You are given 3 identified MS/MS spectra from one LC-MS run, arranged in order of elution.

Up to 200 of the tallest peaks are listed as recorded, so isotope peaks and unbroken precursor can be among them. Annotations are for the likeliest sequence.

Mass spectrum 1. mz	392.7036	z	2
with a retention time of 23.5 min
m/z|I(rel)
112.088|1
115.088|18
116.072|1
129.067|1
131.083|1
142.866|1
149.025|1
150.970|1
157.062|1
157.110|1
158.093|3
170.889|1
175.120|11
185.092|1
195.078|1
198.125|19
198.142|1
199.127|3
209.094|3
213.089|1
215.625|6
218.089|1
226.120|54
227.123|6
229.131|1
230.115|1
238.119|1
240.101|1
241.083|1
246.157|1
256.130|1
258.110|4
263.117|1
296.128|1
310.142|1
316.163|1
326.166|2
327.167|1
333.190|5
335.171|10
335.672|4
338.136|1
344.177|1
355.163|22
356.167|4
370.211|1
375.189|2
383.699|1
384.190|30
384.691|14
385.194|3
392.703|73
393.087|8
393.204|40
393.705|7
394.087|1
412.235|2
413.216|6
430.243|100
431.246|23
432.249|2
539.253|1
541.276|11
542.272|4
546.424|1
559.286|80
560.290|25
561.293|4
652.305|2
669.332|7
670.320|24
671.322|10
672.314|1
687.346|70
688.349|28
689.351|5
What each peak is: y1 at 175.120, y2 at 246.157, y3 at 333.190, y4 at 430.243, y4++ at 215.625, y5 at 559.286, y6 at 687.346, y6++ at 344.177, b2 at 226.120, b3 at 355.163, b5 at 539.253, y1-H2O at 157.110, y1-NH3 at 158.093, y2-NH3 at 229.131, y3-NH3 at 316.163, y4-H2O at 412.235, y4-NH3 at 413.216, y5-H2O at 541.276, y6-H2O at 669.332, y6-NH3 at 670.320, y6-H2O++ at 335.171, b2-NH3 at 209.094, b3-NH3 at 338.136, a2 at 198.125, precursor-H2O++ at 383.699, precursor-NH3++ at 384.190, precursor++ at 392.703, int PS at 185.092, int QE-CO at 230.115, int PSA-H2O at 238.119, int QE-H2O at 240.101, int PSA at 256.130, int QE at 258.110, imm R-NH3 at 112.088, a2 M+1 at 199.127, b2 M+1 at 227.123, y6-H2O++ M+1 at 335.672, b3 M+1 at 356.167, precursor-NH3++ M+1 at 384.691, precursor-NH3++ M+2 at 385.194, precursor++ M+1 at 393.204, precursor++ M+2 at 393.705, y4 M+1 at 431.246, y4 M+2 at 432.249, y5 M+1 at 560.290, y5 M+2 at 561.293, y6-NH3 M+1 at 671.322, y6 M+1 at 688.349, y6 M+2 at 689.351
ID: PQEPSAR [near certain]
Modifications: none | Protein's organism: Homo sapiens | Precursor neutral mass: 783.393 Da | Order not shown by the fragments: none

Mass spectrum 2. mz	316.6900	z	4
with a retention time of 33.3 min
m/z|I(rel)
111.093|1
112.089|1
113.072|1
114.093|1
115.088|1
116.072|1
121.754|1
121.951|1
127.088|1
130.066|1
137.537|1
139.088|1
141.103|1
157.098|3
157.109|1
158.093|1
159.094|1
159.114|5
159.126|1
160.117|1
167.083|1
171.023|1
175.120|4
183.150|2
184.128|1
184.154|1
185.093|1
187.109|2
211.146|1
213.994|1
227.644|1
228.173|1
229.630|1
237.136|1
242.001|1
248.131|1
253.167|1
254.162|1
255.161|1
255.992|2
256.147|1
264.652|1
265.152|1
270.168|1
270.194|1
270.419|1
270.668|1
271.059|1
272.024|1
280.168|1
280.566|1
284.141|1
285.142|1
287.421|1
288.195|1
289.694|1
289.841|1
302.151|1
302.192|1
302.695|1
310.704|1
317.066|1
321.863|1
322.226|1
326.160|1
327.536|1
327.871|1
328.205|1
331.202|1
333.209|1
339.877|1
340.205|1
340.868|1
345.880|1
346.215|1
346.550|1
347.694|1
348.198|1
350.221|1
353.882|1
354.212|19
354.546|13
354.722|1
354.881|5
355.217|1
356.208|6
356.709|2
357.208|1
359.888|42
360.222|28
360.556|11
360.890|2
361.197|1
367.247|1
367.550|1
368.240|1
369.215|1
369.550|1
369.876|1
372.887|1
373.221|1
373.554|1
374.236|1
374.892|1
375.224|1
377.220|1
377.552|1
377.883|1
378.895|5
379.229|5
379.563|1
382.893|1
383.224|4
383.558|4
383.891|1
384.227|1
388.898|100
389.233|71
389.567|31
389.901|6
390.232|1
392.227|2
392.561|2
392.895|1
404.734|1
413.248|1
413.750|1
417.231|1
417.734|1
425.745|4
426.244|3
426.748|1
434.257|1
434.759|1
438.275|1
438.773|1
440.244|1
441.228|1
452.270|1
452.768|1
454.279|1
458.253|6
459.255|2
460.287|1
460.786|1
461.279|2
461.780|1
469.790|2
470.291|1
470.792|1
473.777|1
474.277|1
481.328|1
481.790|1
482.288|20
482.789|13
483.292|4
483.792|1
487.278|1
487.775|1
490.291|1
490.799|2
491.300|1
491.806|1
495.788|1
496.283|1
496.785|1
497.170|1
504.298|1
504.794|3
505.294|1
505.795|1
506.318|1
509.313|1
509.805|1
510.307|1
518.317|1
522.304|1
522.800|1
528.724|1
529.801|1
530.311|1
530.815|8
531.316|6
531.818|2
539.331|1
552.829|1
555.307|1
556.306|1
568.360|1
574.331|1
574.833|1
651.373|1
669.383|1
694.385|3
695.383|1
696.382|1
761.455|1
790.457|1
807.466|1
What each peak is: y1 at 175.120, y2 at 361.197, y3 at 458.253, y3++ at 229.630, y5++ at 356.208, y6++ at 434.257, y6+++ at 289.841, y7++ at 490.799, y7+++ at 327.536, y8++ at 539.331, y8+++ at 359.888, y8++++ at 270.168, y9+++ at 388.898, b2 at 187.109, y1-H2O at 157.109, y1-NH3 at 158.093, y3-H2O at 440.244, y3-NH3 at 441.228, y5-NH3 at 694.385, y5-NH3++ at 347.694, y6-NH3++ at 425.745, y7-NH3++ at 482.288, y8-NH3++ at 530.815, y9-NH3++ at 574.331, a2 at 159.114, int SP-CO at 157.098, int SP-H2O at 167.083, int PL-CO at 183.150, int SP at 185.093, int PL at 211.146, int RP at 254.162, int PW-CO at 256.147, int LR at 270.194, int PW at 284.141, int PLR at 367.247, int SPLR at 454.279, imm R-NH3 at 112.089, imm W at 159.094, a2 M+1 at 160.117, int PL-CO M+1 at 184.154, int PW M+1 at 285.142, y7+++ M+1 at 327.871, y7+++ M+2 at 328.205, y5-NH3++ M+1 at 348.198, y5++ M+1 at 356.709, y5++ M+2 at 357.208, y8+++ M+1 at 360.222, y8+++ M+2 at 360.556, y8+++ M+3 at 360.890, y9+++ M+1 at 389.233, y9+++ M+2 at 389.567, y9+++ M+3 at 389.901, y6-NH3++ M+1 at 426.244, y6-NH3++ M+2 at 426.748, y6++ M+1 at 434.759, y3 M+1 at 459.255, y7-NH3++ M+1 at 482.789, y7-NH3++ M+2 at 483.292, y7-NH3++ M+3 at 483.792, y7++ M+1 at 491.300, y8-NH3++ M+1 at 531.316, y8-NH3++ M+2 at 531.818, y9-NH3++ M+1 at 574.833, y5-NH3 M+1 at 695.383, y5-NH3 M+2 at 696.382
ID: VSPLRPRPWR [very likely]
Modifications: none | Protein's organism: Homo sapiens | Precursor neutral mass: 1262.731 Da | Order not shown by the fragments: P6-R7

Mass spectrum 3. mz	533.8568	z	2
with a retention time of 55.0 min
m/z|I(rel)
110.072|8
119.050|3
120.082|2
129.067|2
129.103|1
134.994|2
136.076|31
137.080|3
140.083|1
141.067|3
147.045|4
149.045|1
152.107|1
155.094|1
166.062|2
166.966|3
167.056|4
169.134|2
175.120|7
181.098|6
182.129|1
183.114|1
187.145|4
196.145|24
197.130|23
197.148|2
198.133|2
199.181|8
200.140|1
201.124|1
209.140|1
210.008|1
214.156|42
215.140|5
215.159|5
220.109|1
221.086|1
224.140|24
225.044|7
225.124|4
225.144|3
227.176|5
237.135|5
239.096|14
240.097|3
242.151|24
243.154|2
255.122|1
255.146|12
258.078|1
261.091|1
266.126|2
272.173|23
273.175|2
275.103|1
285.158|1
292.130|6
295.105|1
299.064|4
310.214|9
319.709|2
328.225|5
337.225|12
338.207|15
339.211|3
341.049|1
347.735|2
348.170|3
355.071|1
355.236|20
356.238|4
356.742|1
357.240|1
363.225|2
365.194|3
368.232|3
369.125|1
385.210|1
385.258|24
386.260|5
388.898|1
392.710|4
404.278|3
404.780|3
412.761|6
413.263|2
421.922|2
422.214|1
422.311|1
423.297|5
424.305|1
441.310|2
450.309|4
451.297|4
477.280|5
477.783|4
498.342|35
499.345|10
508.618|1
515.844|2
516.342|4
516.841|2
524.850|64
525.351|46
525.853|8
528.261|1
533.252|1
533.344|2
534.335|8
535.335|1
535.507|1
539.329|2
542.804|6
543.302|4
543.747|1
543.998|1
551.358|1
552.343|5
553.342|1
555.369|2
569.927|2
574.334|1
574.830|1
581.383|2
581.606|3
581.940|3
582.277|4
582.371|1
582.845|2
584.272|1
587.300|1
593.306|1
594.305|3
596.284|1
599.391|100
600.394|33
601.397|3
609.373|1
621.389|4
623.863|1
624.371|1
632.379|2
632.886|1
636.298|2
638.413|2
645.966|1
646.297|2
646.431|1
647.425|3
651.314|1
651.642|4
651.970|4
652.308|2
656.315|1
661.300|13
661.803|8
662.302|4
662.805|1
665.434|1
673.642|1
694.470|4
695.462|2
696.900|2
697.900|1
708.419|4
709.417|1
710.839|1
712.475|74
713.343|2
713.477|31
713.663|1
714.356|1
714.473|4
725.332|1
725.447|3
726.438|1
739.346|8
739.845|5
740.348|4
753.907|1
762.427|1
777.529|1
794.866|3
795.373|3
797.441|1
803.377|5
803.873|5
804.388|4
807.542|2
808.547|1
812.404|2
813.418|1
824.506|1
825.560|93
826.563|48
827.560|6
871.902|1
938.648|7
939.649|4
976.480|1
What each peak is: y1 at 175.120, y2 at 272.173, y3 at 385.258, y4 at 498.342, y5 at 599.391, y6 at 712.475, y7 at 825.560, y8 at 938.648, b2 at 242.151, b3 at 355.236, y2-NH3 at 255.146, y3-NH3 at 368.232, y5-H2O at 581.383, y6-H2O at 694.470, y6-H2O++ at 347.735, y7-H2O at 807.542, y7-H2O++ at 404.278, b2-H2O at 224.140, b2-NH3 at 225.124, b3-H2O at 337.225, b3-NH3 at 338.207, b4-H2O at 450.309, b4-NH3 at 451.297, b5-H2O at 551.358, b5-NH3 at 552.343, b7-H2O at 777.529, a2 at 214.156, precursor-H2O++ at 524.850, int LT-CO at 187.145, int LT-H2O at 197.130, int LL-CO at 199.181, int LT at 215.140, int LL at 227.176, int LLT-H2O at 310.214, int LLT at 328.225, int LLLT at 441.310, int LT-H2O M+1 at 198.133, a2 M+1 at 215.159, b2-H2O M+1 at 225.144, b2 M+1 at 243.154, y2 M+1 at 273.175, b3-NH3 M+1 at 339.211, b3 M+1 at 356.238, b3 M+2 at 357.240, y3 M+1 at 386.260, y7-H2O++ M+1 at 404.780, y4 M+1 at 499.345, precursor-H2O++ M+1 at 525.351, precursor-H2O++ M+2 at 525.853, b5-NH3 M+1 at 553.342, y5 M+1 at 600.394, y5 M+2 at 601.397, y6 M+1 at 713.477, y7-H2O M+1 at 808.547, y7 M+1 at 826.563, y7 M+2 at 827.560, y8 M+1 at 939.649
ID: QLLLTILPR [near certain]
Modifications: none | Protein's organism: Homo sapiens | Precursor neutral mass: 1065.699 Da | Order not shown by the fragments: none

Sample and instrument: The sample comes from Homo sapiens. The fragmentation method was HCD.